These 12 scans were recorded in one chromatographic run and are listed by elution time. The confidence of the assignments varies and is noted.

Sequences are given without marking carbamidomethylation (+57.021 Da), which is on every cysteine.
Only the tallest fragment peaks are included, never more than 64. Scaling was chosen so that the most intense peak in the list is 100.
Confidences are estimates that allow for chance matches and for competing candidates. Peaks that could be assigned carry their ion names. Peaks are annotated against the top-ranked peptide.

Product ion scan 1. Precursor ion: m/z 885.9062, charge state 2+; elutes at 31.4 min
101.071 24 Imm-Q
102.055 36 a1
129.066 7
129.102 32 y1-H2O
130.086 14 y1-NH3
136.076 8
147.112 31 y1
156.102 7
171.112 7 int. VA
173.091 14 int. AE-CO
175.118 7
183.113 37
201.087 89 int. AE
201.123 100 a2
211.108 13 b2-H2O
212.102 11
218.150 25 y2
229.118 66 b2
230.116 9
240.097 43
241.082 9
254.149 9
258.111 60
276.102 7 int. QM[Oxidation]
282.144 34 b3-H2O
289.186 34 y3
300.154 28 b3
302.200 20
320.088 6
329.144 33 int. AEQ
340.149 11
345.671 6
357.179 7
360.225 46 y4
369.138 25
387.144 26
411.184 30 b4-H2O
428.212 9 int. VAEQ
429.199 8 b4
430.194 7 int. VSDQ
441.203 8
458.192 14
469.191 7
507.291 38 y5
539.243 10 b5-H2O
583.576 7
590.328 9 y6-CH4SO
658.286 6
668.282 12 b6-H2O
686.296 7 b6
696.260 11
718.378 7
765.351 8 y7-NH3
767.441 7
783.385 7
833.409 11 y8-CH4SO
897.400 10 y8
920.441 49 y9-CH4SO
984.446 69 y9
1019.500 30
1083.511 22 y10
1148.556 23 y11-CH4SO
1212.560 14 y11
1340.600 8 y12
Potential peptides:
  EVAEQEVSDQM[Oxidation]FAAAK isolated at M+2 - 99%
Formula: C74H117N19O29S; Share of listed intensity explained: 70%; Protein's organism: Phaeodactylum tricornutum; Residues whose order the peaks leave open: E1-V2, D9-M11

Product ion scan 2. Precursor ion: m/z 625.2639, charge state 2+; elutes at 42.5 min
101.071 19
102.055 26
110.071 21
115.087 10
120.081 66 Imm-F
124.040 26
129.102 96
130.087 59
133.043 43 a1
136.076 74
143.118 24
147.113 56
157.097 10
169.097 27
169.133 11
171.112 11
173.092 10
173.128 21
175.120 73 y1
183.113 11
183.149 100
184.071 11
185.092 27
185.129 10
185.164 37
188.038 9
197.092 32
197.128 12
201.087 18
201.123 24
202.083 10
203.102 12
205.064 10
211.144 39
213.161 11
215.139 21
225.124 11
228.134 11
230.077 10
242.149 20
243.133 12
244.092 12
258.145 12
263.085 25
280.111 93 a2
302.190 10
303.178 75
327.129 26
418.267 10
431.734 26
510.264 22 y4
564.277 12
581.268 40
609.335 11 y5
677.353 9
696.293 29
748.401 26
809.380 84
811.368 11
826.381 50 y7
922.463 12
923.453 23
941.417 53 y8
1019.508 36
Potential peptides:
  CFDGCVTSFR isolated at M+1 - 80%

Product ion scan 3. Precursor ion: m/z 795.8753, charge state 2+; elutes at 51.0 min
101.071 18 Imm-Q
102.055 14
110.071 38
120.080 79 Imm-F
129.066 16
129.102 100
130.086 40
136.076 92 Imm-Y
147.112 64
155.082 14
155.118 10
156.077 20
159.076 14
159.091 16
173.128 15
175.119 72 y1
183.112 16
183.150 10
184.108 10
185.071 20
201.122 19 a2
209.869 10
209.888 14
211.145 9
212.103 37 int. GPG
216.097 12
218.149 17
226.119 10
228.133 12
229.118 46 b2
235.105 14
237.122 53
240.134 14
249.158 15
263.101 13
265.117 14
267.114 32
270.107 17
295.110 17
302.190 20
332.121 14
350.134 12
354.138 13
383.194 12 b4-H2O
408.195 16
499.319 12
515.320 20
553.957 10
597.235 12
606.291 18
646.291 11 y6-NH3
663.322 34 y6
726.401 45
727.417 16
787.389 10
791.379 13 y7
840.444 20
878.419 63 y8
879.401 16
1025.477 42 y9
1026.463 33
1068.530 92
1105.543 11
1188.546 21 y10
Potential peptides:
  IDATYFSQGPGNYR isolated at M+2 - 99%
Formula: C71H101N19O23; Share of listed intensity explained: 34%; Protein's organism: Phaeodactylum tricornutum; Residues whose order the peaks leave open: I1-D2, A3-T4, G9-Y13

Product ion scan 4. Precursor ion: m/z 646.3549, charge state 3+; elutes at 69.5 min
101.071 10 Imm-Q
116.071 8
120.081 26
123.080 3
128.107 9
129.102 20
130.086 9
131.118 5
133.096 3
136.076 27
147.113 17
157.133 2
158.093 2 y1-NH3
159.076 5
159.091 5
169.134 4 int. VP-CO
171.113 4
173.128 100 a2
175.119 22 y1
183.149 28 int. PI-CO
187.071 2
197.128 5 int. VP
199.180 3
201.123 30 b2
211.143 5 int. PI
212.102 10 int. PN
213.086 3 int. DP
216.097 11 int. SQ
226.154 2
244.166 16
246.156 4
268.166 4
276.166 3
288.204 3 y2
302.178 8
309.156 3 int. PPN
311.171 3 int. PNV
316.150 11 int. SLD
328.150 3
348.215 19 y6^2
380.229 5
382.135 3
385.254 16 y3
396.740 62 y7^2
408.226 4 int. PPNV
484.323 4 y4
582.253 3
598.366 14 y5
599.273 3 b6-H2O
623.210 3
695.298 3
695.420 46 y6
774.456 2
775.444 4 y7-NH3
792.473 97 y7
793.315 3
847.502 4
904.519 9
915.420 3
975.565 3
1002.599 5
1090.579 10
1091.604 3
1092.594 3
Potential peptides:
  SISQSNSLDPIPPNVPLR isolated at M+3 - 98%
Formula: C84H140N24O28; Share of listed intensity explained: 67%; Protein's organism: Phaeodactylum tricornutum; Residues whose order the peaks leave open: S1-I2, S3-I11

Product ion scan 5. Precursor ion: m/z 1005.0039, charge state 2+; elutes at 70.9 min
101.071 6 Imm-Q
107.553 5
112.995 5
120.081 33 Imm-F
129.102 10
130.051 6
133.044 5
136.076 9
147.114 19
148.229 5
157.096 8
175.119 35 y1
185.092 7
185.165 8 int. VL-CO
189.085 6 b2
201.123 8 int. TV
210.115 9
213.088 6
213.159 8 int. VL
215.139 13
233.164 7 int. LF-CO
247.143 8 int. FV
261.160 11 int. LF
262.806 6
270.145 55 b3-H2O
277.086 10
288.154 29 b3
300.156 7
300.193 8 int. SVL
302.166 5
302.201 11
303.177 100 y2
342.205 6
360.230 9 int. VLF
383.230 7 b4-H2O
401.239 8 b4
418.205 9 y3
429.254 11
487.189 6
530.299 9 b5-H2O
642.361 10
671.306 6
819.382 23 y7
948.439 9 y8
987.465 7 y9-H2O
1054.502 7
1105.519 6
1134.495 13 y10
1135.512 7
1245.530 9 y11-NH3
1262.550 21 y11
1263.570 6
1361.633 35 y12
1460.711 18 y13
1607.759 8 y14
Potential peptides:
  TSVLFVVQEGESNTVDQR isolated at M+1 - 99%
Formula: C85H138N24O32; Share of listed intensity explained: 71%; Protein's organism: Phaeodactylum tricornutum; Residues whose order the peaks leave open: T1-S2, E9-G10, S12-V15

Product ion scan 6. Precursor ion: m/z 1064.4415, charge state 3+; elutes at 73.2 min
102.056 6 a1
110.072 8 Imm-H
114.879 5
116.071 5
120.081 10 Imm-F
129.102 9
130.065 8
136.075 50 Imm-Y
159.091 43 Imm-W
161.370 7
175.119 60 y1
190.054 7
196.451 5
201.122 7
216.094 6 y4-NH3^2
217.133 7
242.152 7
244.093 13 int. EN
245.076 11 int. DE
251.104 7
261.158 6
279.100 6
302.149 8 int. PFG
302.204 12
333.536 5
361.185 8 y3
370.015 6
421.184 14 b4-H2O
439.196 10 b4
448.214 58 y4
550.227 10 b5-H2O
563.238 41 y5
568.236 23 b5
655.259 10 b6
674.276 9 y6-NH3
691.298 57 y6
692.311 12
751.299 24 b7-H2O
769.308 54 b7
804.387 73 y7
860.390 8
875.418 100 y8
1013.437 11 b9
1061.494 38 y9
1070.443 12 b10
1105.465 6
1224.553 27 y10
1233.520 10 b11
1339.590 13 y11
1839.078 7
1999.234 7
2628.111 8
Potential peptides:
  ETAHESNPFGYDEENEDYWALQDSADR isolated at M+3 - 95%
Formula: C136H186N36O54; Share of listed intensity explained: 84%; Protein's organism: Phaeodactylum tricornutum; Residues whose order the peaks leave open: E1-H4, P8-F9, D12-E16, A25-D26

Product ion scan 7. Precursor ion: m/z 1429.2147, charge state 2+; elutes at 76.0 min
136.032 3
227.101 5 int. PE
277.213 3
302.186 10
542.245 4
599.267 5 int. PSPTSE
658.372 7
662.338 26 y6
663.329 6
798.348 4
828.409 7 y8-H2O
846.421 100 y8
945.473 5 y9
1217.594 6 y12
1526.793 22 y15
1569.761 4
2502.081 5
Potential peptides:
  ETPEGGTGSLSNSIPLVSNAVPSPTSETK isolated at M+1 - 60%

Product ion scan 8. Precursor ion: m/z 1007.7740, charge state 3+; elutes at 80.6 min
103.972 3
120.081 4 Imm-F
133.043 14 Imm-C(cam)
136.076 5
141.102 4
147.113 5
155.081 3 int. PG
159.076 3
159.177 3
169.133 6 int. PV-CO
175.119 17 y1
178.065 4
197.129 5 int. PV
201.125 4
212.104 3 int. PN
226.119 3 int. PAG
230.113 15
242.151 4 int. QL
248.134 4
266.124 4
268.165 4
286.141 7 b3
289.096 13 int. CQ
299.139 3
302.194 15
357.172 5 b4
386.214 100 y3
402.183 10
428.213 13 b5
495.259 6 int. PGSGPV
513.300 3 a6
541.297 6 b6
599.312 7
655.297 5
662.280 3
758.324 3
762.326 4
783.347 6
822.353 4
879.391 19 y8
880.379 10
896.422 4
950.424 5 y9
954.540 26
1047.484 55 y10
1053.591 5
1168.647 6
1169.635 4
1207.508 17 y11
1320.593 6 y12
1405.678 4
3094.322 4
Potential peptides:
  DGLAALCGCPGSGPVCQLCPAGSSFDPNR isolated at M+1 - 85%
Formula: C123H194N38O43S4; Share of listed intensity explained: 64%; Protein's organism: Phaeodactylum tricornutum; Residues whose order the peaks leave open: D1-L3, C7-Q17, G22-D26, P27-N28

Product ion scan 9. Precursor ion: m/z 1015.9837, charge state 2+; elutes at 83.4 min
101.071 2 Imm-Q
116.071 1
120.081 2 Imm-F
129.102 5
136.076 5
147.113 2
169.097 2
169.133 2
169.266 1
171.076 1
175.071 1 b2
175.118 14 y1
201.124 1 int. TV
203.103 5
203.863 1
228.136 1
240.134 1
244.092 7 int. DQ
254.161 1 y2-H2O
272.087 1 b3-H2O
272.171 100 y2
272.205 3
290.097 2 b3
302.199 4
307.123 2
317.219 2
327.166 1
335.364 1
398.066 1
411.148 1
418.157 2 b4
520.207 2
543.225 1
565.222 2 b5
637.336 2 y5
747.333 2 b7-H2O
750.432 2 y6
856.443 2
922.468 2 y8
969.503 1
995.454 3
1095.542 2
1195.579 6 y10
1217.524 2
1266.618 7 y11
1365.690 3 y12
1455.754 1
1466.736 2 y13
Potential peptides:
  SSDQFTVACLGDLHLDPR - 99%
Formula: C86H135N25O30S; Share of listed intensity explained: 74%; Protein's organism: Phaeodactylum tricornutum; Residues whose order the peaks leave open: C9-L10, G11-D12, H14-D16

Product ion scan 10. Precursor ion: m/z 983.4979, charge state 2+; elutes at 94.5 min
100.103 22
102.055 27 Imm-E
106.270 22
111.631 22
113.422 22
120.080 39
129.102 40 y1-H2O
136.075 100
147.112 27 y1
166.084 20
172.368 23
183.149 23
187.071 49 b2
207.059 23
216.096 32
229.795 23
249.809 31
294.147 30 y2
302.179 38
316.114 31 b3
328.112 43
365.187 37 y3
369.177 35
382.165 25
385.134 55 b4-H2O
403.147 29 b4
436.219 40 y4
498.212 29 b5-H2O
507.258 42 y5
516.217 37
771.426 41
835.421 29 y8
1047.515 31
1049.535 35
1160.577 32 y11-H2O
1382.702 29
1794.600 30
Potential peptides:
  DAESLASIETISQLAAAM[Oxidation]K isolated at M+1 - 99%
Formula: C82H141N21O32S; Share of listed intensity explained: 40%; Protein's organism: Phaeodactylum tricornutum; Residues whose order the peaks leave open: D1-A2, L5-I11, S12-L14

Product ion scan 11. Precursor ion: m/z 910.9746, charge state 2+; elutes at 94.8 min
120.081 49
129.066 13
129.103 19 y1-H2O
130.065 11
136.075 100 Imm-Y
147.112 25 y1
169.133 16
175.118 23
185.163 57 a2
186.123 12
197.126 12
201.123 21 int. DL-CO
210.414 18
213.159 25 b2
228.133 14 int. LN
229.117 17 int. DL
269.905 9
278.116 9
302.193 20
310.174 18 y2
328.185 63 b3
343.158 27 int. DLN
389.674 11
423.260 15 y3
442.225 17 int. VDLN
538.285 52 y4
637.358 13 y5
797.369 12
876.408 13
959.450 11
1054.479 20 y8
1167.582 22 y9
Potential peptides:
  LVDLNVIEQCVN[Deamidated]LYK - 98%
Formula: C81H133N19O26S; Share of listed intensity explained: 69%; Protein's organism: Phaeodactylum tricornutum; Residues whose order the peaks leave open: L1-V2, L4-V6, E8-C10

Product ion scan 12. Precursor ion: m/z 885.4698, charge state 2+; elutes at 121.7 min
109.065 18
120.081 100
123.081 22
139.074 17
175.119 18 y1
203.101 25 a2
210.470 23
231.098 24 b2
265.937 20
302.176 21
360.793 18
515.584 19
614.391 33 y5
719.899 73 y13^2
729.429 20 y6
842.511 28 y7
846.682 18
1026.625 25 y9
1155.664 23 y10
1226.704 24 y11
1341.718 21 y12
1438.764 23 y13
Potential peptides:
  TETPN[Deamidated]AEALLDLLVNR - 90%
Formula: C76H128N20O28; Share of listed intensity explained: 55%; Protein's organism: Phaeodactylum tricornutum; Residues whose order the peaks leave open: T1-E2, A8-L9, L12-N15

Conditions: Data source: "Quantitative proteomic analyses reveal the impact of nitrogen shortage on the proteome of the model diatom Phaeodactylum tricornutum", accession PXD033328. The material is from Phaeodactylum tricornutum. The study provides a reference proteome of the model diatom Phaeodactylum tricornutum under nitrogen shortage. Cells were grown for 7 days in triplicate flasks in nitrogen-rich (10N10P) or nitrate-free (00N10P) artificial seawater medium, and proteomes were compared by label-free quantitative proteomics. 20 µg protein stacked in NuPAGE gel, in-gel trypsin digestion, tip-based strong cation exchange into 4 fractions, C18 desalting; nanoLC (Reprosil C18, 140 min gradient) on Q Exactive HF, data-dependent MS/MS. Conditions of this sample: strain: Pt1 CCMP2561; material: cells; time: 7 days. The proteins were cleaved with trypsin. The fragmentation method was HCD, and the measurements were made on Q Exactive HF.